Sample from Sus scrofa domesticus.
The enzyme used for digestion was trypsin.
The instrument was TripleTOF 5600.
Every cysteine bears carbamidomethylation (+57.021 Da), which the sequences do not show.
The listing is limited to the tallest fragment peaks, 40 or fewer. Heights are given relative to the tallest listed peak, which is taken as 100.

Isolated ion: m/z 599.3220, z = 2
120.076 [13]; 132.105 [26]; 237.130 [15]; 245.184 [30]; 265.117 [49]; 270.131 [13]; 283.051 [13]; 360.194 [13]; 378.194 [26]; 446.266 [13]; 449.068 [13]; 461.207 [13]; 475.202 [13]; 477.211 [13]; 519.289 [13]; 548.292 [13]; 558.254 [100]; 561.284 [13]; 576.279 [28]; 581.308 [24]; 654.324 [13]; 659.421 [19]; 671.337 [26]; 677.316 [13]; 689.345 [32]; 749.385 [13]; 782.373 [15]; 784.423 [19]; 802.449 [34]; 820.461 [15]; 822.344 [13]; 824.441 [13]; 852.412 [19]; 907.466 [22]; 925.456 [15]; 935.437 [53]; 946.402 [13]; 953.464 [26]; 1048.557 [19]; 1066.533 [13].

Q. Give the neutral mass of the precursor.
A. The expression (m/z − 1.00728) × 2 evaluates to 1196.629 Da.

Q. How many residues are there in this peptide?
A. The peptide is 10 residues long.

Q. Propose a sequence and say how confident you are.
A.
#1 TYLPTFETII [99%]

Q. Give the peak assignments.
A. 935.437 b8-H2O; 265.117 b2; 802.449 y7-H2O; 689.345 PTFETI internal; 245.184 y2; 953.464 b8; 852.412 b7; 820.461 y7; 925.456 a8; 360.194 b3-H2O; 1066.533 b9

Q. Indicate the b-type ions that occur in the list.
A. b2, b7, b8 and b9.

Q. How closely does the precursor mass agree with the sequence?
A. -2.9 ppm, based on a calculated m/z of 599.3237.

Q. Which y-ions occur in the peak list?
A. y2 and y7.

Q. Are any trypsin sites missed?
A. Count: 0.